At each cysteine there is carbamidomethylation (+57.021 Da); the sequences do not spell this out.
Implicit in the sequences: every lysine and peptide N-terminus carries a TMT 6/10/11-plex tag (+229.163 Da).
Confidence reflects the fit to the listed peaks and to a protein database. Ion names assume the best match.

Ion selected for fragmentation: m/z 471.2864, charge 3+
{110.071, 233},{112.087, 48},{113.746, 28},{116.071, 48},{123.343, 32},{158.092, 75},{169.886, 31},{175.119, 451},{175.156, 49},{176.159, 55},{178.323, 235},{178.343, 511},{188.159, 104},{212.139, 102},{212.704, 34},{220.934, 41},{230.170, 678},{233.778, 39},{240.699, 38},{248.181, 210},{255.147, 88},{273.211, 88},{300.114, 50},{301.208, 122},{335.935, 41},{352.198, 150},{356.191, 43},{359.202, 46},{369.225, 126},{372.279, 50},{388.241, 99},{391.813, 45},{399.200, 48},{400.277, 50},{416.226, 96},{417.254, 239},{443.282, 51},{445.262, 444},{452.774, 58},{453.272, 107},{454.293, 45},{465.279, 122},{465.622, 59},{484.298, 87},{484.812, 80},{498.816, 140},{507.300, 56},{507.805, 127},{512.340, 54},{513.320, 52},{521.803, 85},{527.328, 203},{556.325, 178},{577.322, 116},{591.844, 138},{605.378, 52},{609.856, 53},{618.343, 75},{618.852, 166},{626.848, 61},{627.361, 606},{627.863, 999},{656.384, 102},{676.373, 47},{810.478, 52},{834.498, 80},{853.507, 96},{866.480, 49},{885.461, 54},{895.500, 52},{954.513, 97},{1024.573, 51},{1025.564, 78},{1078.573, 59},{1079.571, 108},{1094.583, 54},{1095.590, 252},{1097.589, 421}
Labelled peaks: 175.119 y1 +R | 359.202 y3 +PS | 416.226 y4 +G | 484.298 y7^2+ +PPK | 556.325 y9^2+ +SG | 301.208 b1 +A | 388.241 b2 +S | 445.262 b3 +G | 498.816 b6^2+ +PPK | 527.328 b7^2+ +G | 158.092 y1-NH3 | 399.200 y4-NH3 | 853.507 y6-NH3 | 273.211 a1 | 465.279 p-H2O^3+ | 512.340 PKG internal | 112.087 Imm-R-NH3 | 230.170 cleaved tag
Sequence: ASGPPKGPSR
Est. probability: 99%
Modified residues: only the fixed ones | Elemental formula: C56[13C]8H108N16[15N]2O17 | Calculated mass: 1410.8349 Da | Mass error: +1.8 ppm | Share of listed intensity explained: 30% | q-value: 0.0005 | Species: Homo sapiens | Neutral mass: 1410.837 Da | Stretches of unproven order: P4-K6, P8-S9

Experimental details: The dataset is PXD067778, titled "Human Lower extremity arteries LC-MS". Origin (species): Homo sapiens. Experimental condition: material: lower extremity artery. Digestion was done with trypsin. Which instrument and fragmentation? TripleTOF 5600 and HCD.